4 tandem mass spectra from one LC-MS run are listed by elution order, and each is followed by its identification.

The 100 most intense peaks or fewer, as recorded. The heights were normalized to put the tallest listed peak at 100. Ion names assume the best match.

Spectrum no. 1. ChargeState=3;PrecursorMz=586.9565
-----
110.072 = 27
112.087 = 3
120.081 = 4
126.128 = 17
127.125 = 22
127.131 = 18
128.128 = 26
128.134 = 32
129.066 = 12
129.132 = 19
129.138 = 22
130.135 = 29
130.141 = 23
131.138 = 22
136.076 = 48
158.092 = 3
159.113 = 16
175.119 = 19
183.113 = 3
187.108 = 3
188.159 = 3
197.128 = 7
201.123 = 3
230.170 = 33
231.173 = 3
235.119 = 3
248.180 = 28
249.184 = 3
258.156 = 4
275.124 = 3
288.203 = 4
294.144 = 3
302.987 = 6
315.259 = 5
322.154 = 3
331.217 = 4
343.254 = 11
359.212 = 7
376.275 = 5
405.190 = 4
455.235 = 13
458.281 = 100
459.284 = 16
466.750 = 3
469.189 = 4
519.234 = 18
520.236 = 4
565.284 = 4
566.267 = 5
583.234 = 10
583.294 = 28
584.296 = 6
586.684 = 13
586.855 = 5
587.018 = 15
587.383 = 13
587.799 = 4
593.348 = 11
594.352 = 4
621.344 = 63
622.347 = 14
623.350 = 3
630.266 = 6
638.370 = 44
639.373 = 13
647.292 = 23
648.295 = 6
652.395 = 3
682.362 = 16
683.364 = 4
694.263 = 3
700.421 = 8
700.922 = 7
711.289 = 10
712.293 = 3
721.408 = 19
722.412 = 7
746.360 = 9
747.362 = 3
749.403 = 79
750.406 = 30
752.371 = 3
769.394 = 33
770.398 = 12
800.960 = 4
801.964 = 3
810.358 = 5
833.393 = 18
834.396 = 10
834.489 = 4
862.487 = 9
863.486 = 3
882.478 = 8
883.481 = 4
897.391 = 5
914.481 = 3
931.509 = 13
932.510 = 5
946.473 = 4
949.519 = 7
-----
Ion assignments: 175.119 [y(1)]; 322.154 [y(2)]; 469.189 [y(3)]; 583.234 [y(4)]; 711.289 [y(5)]; 810.358 [y(6)]; 897.391 [y(7)]; 343.254 [b(1)]; 458.281 [b(2)]; 621.344 [b(3)]; 749.403 [b(4)]; 862.487 [b(5)]; 949.519 [b(6)]; 158.092 [y(1)-NH3]; 258.156 [y(2)-CH4SO]; 405.190 [y(3)-CH4SO]; 519.234 [y(4)-CH4SO]; 647.292 [y(5)-CH4SO]; 694.263 [y(5)-NH3]; 746.360 [y(6)-CH4SO]; 833.393 [y(7)-CH4SO]; 946.473 [y(8)-CH4SO]; 931.509 [b(6)-H2O]; 315.259 [a(1)]; 593.348 [a(3)]; 721.408 [a(4)]; 834.489 [a(5)]; 159.113 [SV-CO internal]; 183.113 [IS-H2O internal]; 187.108 [SV internal]; 201.123 [IS internal]; 520.236 [DYQI internal]; 112.087 [immonium R-NH3]; 136.076 [immonium Y]; 230.170 [intact tag]; 126.128 [reporter]; 127.125 [reporter]; 127.131 [reporter]; 128.128 [reporter]; 128.134 [reporter]; 129.132 [reporter]; 129.138 [reporter]; 130.135 [reporter]; 130.141 [reporter]; 131.138 [reporter]; 231.173 [intact tag iso1]; 459.284 [b(2) iso1]; 594.352 [a(3) iso1]; 622.347 [b(3) iso1]; 623.350 [b(3) iso2]; 648.295 [y(5)-CH4SO iso1]; 712.293 [y(5) iso1]; 722.412 [a(4) iso1]; 747.362 [y(6)-CH4SO iso1]; 750.406 [b(4) iso1]; 834.396 [y(7)-CH4SO iso1]; 863.486 [b(5) iso1]; 932.510 [b(6)-H2O iso1]
Interpretation: (tmt)-LDYQISVQNM(ox)M(ox)R
Probability correct: 99%
Also possible: none
Monoisotopic mass: 1757.8643 Da | Precursor error: -9.5 ppm | Explained intensity: 70%

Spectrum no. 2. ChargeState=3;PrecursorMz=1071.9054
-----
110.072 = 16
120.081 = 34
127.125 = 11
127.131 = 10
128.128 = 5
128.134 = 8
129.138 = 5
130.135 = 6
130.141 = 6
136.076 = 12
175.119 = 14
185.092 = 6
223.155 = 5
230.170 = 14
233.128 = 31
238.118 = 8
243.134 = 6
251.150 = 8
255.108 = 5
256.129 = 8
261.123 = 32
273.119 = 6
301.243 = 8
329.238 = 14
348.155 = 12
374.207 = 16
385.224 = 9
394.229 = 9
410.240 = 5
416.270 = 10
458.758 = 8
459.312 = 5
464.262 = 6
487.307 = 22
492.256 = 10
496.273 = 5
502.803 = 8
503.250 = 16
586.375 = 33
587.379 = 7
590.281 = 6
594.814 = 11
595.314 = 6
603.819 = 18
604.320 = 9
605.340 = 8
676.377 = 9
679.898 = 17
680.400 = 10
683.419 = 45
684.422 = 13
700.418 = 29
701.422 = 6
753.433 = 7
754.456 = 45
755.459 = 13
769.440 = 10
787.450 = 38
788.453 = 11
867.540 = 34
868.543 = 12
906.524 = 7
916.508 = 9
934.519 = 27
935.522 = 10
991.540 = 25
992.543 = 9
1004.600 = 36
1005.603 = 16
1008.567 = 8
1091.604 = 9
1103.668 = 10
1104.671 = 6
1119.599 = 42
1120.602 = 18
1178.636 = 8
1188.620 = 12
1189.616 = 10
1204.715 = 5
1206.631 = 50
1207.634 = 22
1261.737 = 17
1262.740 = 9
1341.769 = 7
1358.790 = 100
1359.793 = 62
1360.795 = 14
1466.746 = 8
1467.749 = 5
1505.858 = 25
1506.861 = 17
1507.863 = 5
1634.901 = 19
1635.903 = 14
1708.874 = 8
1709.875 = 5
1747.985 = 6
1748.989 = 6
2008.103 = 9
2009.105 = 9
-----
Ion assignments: 175.119 [y(1)]; 683.419 [y(6)]; 754.456 [y(7)]; 867.540 [y(8)]; 1004.600 [y(9)]; 502.803 [y(9)(2+)]; 1103.668 [y(10)]; 1204.715 [y(11)]; 1261.737 [y(12)]; 1358.790 [y(13)]; 679.898 [y(13)(2+)]; 1505.858 [y(14)]; 753.433 [y(14)(2+)]; 1634.901 [y(15)]; 1747.985 [y(16)]; 2008.103 [y(18)]; 329.238 [b(1)]; 416.270 [b(2)]; 487.307 [b(3)]; 586.375 [b(4)]; 700.418 [b(5)]; 787.450 [b(6)]; 934.519 [b(7)]; 991.540 [b(8)]; 1119.599 [b(9)]; 1206.631 [b(10)]; 1466.746 [b(12)]; 1708.874 [b(14)]; 1341.769 [y(13)-NH3]; 769.440 [b(6)-H2O]; 916.508 [b(7)-H2O]; 1188.620 [b(10)-H2O]; 301.243 [a(1)]; 459.312 [a(3)]; 906.524 [a(7)]; 1091.604 [a(9)]; 1178.636 [a(10)]; 185.092 [SP internal]; 223.155 [HL-CO internal]; 233.128 [PY-CO internal]; 238.118 [PGT-H2O internal]; 243.134 [LE internal]; 251.150 [HL internal]; 255.108 [GQS-H2O internal]; 256.129 [PGT internal]; 261.123 [PY internal]; 273.119 [GQS internal]; 348.155 [SPY internal]; 374.207 [PYL internal]; 410.240 [LAPQ internal]; 492.256 [PGTVH internal]; 503.250 [PYLE internal]; 605.340 [PGTVHL internal]; 110.072 [immonium H]; 120.081 [immonium F]; 136.076 [immonium Y]; 230.170 [intact tag]; 127.125 [reporter]; 127.131 [reporter]; 128.128 [reporter]; 128.134 [reporter]; 129.138 [reporter]; 130.135 [reporter]; 130.141 [reporter]; 587.379 [b(4) iso1]; 680.400 [y(13)(2+) iso1]; 684.422 [y(6) iso1]; 701.422 [b(5) iso1]; 755.459 [y(7) iso1]; 788.453 [b(6) iso1]; 868.543 [y(8) iso1]; 935.522 [b(7) iso1]; 992.543 [b(8) iso1]; 1005.603 [y(9) iso1]; 1104.671 [y(10) iso1]; 1120.602 [b(9) iso1]; 1189.616 [b(10)-H2O iso1]; 1207.634 [b(10) iso1]; 1262.740 [y(12) iso1]; 1359.793 [y(13) iso1]; 1360.795 [y(13) iso2]; 1467.749 [b(12) iso1]; 1506.861 [y(14) iso1]; 1507.863 [y(14) iso2]; 1635.903 [y(15) iso1]; 1709.875 [b(14) iso1]; 1748.989 [y(16) iso1]; 2009.105 [y(18) iso1]
Interpretation: (tmt)-VSAVNSFGQSPYLEFPGTVHLAPQLAVR
Probability correct: 99%
Also possible: none
Monoisotopic mass: 3212.7185 Da | Precursor error: -7.5 ppm | Explained intensity: 93%

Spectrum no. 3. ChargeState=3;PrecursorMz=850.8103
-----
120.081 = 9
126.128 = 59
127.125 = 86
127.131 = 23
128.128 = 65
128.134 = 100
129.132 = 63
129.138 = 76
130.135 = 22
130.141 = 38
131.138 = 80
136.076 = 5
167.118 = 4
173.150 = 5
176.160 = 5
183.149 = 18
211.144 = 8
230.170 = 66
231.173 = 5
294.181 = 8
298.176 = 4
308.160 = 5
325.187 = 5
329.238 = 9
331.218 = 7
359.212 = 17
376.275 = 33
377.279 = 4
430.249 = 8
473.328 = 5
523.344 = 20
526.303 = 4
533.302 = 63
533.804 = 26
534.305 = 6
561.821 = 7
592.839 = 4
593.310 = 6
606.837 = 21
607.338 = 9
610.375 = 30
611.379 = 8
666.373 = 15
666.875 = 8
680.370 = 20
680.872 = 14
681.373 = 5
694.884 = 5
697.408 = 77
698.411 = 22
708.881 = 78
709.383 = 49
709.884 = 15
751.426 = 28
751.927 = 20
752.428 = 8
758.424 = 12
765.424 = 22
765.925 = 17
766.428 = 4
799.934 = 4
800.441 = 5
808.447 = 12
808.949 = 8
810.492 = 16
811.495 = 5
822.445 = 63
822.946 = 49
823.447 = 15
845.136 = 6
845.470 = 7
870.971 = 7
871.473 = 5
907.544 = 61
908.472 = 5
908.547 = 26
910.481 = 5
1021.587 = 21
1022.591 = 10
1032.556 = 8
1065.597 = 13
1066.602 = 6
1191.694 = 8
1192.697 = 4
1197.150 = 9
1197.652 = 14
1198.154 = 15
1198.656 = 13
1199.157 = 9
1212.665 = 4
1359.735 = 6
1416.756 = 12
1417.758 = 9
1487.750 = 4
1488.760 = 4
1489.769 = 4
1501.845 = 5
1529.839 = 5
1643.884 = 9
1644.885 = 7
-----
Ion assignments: 376.275 [y(1)]; 523.344 [y(2)]; 610.375 [y(3)]; 697.408 [y(4)]; 810.492 [y(5)]; 907.544 [y(6)]; 1021.587 [y(7)]; 1191.694 [y(9)]; 359.212 [b(1)]; 430.249 [b(2)]; 593.310 [b(3)]; 1065.597 [b(5)]; 533.302 [b(5)(2+)]; 1212.665 [b(6)]; 606.837 [b(6)(2+)]; 1359.735 [b(7)]; 680.370 [b(7)(2+)]; 1416.756 [b(8)]; 708.881 [b(8)(2+)]; 1529.839 [b(9)]; 765.424 [b(9)(2+)]; 1643.884 [b(10)]; 822.445 [b(10)(2+)]; 870.971 [b(11)(2+)]; 331.218 [a(1)]; 1501.845 [a(9)]; 845.136 [parent-NH3(3+)]; 183.149 [PI-CO internal]; 211.144 [PI internal]; 298.176 [PIS internal]; 325.187 [INP internal]; 120.081 [immonium F]; 136.076 [immonium Y]; 230.170 [intact tag]; 126.128 [reporter]; 127.125 [reporter]; 127.131 [reporter]; 128.128 [reporter]; 128.134 [reporter]; 129.132 [reporter]; 129.138 [reporter]; 130.135 [reporter]; 130.141 [reporter]; 131.138 [reporter]; 231.173 [intact tag iso1]; 377.279 [y(1) iso1]; 533.804 [b(5)(2+) iso1]; 534.305 [b(5)(2+) iso2]; 607.338 [b(6)(2+) iso1]; 611.379 [y(3) iso1]; 680.872 [b(7)(2+) iso1]; 681.373 [b(7)(2+) iso2]; 698.411 [y(4) iso1]; 709.383 [b(8)(2+) iso1]; 709.884 [b(8)(2+) iso2]; 765.925 [b(9)(2+) iso1]; 766.428 [b(9)(2+) iso2]; 811.495 [y(5) iso1]; 822.946 [b(10)(2+) iso1]; 823.447 [b(10)(2+) iso2]; 845.470 [parent-NH3(3+) iso1]; 871.473 [b(11)(2+) iso1]; 908.547 [y(6) iso1]; 1022.591 [y(7) iso1]; 1066.602 [b(5) iso1]; 1192.697 [y(9) iso1]; 1417.758 [b(8) iso1]; 1644.885 [b(10) iso1]
Interpretation: (tmt)-EAYK(tmt)DFFGINPISSFK(tmt)
Probability correct: 99%
Also possible: none
Monoisotopic mass: 2549.4138 Da | Precursor error: -1.9 ppm | Explained intensity: 86%

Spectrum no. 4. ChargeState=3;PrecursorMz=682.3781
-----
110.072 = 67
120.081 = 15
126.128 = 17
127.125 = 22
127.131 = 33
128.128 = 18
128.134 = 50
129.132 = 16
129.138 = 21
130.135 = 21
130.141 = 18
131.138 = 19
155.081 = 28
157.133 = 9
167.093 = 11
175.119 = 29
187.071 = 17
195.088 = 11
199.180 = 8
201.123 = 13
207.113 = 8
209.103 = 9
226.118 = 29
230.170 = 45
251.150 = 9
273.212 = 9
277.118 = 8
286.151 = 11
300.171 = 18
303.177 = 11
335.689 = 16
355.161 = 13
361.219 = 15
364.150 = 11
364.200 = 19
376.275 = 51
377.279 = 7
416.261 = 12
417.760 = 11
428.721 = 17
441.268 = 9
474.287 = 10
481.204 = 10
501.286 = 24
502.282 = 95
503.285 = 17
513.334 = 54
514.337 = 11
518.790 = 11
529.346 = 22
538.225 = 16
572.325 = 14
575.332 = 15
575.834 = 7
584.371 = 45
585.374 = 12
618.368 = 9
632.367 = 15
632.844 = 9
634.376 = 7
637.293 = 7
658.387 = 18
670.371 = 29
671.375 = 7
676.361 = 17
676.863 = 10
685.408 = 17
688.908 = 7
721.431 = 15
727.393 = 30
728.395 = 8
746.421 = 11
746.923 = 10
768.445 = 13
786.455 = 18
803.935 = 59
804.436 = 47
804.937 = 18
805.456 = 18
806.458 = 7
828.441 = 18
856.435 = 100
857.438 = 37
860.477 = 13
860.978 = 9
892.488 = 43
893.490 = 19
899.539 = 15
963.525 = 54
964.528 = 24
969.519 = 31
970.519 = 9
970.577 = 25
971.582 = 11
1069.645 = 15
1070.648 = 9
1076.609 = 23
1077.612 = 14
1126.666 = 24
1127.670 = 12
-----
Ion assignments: 175.119 [y(1)]; 303.177 [y(2)]; 416.261 [y(3)]; 529.346 [y(4)]; 658.387 [y(5)]; 805.456 [y(6)]; 892.488 [y(7)]; 963.525 [y(8)]; 1076.609 [y(9)]; 502.282 [b(3)]; 670.371 [b(5)]; 727.393 [b(6)]; 856.435 [b(7)]; 969.519 [b(8)]; 286.151 [y(2)-NH3]; 474.287 [a(3)]; 828.441 [a(7)]; 226.118 [PAG internal]; 355.161 [PAGE internal]; 364.150 [SFE internal]; 503.285 [FELI internal]; 120.081 [immonium F]; 230.170 [intact tag]; 126.128 [reporter]; 127.125 [reporter]; 127.131 [reporter]; 128.128 [reporter]; 128.134 [reporter]; 129.132 [reporter]; 129.138 [reporter]; 130.135 [reporter]; 130.141 [reporter]; 131.138 [reporter]; 671.375 [b(5) iso1]; 728.395 [b(6) iso1]; 806.458 [y(6) iso1]; 857.438 [b(7) iso1]; 893.490 [y(7) iso1]; 964.528 [y(8) iso1]; 970.519 [b(8) iso1]; 1077.612 [y(9) iso1]
Interpretation: (tmt)-GSQPAGELLASFELIQR
Probability correct: 99%
Also possible: none
Monoisotopic mass: 2044.1156 Da | Precursor error: -1.5 ppm | Explained intensity: 51%
Probable co-eluting peptide: (tmt)-VGDALTLAVGHLDDLPGALSNLSDLHAHK(tmt) (5+), giving 376.275 [y(1)]; 501.286 [b(3)]; 513.334 [y(2)]; 572.325 [b(4)]; 584.371 [y(3)]; 685.408 [b(5)]; 721.431 [y(4)]; 786.455 [b(6)]; 899.539 [b(7)]; 970.577 [b(8)]; 1069.645 [b(9)]; 1126.666 [b(10)]

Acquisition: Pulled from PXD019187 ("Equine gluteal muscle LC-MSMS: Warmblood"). Source organism: Equus caballus. Proteins were digested with trypsin. MS used: Q Exactive HF.